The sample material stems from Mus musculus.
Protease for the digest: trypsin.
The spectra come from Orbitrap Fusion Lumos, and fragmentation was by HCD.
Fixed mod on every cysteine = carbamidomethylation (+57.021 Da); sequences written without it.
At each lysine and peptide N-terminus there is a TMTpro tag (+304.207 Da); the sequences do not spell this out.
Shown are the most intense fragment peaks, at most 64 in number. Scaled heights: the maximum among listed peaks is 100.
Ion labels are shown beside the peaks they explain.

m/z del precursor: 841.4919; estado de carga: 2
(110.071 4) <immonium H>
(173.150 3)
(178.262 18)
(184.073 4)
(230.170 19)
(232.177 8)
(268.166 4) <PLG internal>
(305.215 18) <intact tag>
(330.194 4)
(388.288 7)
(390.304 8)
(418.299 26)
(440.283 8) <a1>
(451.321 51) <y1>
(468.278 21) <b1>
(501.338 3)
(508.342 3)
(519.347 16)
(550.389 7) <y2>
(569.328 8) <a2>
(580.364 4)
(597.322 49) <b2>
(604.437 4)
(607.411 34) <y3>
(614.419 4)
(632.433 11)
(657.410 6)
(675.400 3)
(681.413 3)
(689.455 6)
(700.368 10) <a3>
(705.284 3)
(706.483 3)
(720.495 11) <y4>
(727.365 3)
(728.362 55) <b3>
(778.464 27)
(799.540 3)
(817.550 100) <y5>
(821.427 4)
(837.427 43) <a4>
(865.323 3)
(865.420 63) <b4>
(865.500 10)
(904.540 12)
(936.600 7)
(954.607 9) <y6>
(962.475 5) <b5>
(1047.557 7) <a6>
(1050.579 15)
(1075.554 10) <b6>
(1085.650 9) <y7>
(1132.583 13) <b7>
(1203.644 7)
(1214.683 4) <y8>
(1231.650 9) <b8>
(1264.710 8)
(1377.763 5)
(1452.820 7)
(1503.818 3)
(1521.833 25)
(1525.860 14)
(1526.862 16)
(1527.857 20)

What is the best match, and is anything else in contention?
- YEMHPLGVK, 0.90
Probably co-isolated: ITIGQSPTEK/2 at m/z 841.51, with 519.347 is b2, 580.364 is y2, 632.433 is b3, 681.413 is y3, 689.455 is b4, 778.464 is y4, 865.500 is y5, 904.540 is b6, 1050.579 is y7, 1264.710 is y9